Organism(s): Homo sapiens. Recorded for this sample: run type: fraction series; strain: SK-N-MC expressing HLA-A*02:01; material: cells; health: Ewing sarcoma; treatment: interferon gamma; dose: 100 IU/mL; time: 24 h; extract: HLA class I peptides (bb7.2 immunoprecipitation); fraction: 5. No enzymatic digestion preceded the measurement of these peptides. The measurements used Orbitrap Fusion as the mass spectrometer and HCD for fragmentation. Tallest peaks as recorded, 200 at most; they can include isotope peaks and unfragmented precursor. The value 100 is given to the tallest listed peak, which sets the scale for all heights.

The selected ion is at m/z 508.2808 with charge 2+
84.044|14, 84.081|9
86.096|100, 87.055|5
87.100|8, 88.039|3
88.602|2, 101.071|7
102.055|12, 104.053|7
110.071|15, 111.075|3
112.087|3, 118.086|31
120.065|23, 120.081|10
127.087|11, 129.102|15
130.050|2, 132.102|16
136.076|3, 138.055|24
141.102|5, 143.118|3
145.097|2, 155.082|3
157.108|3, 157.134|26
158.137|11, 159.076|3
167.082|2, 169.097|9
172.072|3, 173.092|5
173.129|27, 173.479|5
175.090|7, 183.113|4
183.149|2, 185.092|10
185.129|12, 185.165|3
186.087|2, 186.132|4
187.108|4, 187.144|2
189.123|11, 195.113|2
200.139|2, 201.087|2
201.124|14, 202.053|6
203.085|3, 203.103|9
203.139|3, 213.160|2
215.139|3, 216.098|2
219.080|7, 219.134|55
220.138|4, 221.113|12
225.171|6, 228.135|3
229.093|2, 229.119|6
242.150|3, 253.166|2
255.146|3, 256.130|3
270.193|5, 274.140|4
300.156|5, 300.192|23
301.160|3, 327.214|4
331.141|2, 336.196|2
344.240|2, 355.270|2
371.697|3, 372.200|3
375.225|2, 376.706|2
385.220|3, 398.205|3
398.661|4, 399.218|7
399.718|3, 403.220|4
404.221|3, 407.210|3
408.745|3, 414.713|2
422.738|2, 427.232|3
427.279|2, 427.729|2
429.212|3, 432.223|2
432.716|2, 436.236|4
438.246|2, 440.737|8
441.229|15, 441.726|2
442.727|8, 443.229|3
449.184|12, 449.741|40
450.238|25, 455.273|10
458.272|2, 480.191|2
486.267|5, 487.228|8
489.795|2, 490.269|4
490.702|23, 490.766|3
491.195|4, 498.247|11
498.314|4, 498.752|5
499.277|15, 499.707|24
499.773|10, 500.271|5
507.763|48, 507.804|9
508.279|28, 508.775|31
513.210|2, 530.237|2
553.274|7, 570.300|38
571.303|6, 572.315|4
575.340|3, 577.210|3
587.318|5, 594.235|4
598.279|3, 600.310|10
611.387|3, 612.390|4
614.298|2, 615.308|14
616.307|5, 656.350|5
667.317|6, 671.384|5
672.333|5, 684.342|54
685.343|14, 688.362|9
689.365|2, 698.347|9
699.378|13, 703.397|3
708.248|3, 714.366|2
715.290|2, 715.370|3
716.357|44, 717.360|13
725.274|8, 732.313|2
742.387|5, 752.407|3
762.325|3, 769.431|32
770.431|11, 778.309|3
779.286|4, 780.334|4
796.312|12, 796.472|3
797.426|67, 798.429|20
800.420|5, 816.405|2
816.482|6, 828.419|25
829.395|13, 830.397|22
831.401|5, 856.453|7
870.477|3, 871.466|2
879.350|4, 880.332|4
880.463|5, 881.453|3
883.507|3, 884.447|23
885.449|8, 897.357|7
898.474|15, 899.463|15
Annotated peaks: 118.086 y1, 219.134 y2, 270.193 b2, 327.214 b3, 455.273 b4, 570.300 b5, 684.342 b6, 797.426 b7, 399.218 b7 2+, 898.474 b8, 449.741 b8 2+, 201.124 y2-H2O, 253.166 b2-NH3, 438.246 b4-NH3, 553.274 b5-NH3, 667.317 b6-NH3, 880.463 b8-H2O, 881.453 b8-NH3, 440.737 b8-H2O 2+, 441.229 b8-NH3 2+, 427.279 a4, 656.350 a6, 769.431 a7, 870.477 a8, 499.277 parent-H2O 2+, 508.279 parent 2+, 84.044 immonium Q-NH3, 86.096 immonium L/I, 87.055 immonium N, 88.039 immonium D, 101.071 immonium Q, 112.087 immonium R-NH3, 87.100 immonium L/I M+1, 220.138 y2 M+1, 399.718 b7 2+ M+1, 441.726 b8-NH3 2+ M+1, 450.238 b8 2+ M+1, 571.303 b5 M+1, 685.343 b6 M+1, 770.431 a7 M+1, 798.429 b7 M+1
Proposed peptide: RLGQDNITV
Certainty: 99%
Mods: none
Chemical formula: C42H74N14O15
Mass error: +1.2 ppm
Cleavages seen: 7 of 8
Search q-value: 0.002
Source protein: RNA polymerase II elongation factor ELL2 (ELL2, O00472)
Position in protein: 21-29
Measured neutral mass: 1014.547 Da
Residues whose order the peaks leave open: R1-L2
Probably mixed in: AM(+15.99)FNGGMATT (2+), giving 120.065 y1, 219.080 b2, 221.113 y2, 480.191 b4, 594.235 b6, 725.274 b7, 796.312 b8, 897.357 b9